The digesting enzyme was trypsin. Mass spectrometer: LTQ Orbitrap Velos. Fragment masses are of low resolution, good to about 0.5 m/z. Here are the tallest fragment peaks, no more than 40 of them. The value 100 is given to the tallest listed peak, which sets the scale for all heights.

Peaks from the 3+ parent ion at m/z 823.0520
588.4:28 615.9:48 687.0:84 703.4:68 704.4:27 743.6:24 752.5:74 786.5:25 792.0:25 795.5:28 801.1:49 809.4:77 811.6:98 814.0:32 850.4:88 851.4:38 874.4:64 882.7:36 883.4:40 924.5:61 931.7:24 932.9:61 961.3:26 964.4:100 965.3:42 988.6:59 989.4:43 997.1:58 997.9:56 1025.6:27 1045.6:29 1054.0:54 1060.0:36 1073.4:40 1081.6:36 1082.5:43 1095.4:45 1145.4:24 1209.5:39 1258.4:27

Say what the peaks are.
588.4: y6, 703.4: y7 +D, 850.4: y8 +F, 964.4: y9 +N, 1095.4: y10 +M, 1209.5: y11 +N, 932.9: y16++, 1054.0: y18++ +LE, 1145.4: b10, 1258.4: b11 +L, 687.0: b12++ +N, 752.5: b13++ +M, 809.4: b14++ +N, 883.4: b15++ +F, 1025.6: b18++ +DLG, 743.6: b13-H2O++ or b13-NH3++, 997.1: b17++ or y17++, 704.4: y7 M+1, 851.4: y8 M+1, 965.3: y9 M+1

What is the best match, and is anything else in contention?
SSDALEFEHELNMNFDLGLSAK, 99%

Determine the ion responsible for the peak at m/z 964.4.
Ion: y9. m/z: 964.4. Corresponds to the last 9 residues (NFDLGLSAK), charge 1+.

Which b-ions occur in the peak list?
b10, b11, b12, b13, b14, b15 and b18.

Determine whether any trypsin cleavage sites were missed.
None.

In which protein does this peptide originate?
Apolipophorins (BEMITA_LOCUS5570, A0A9P0F084), residues 2093 to 2114 (shared; other genes: 1).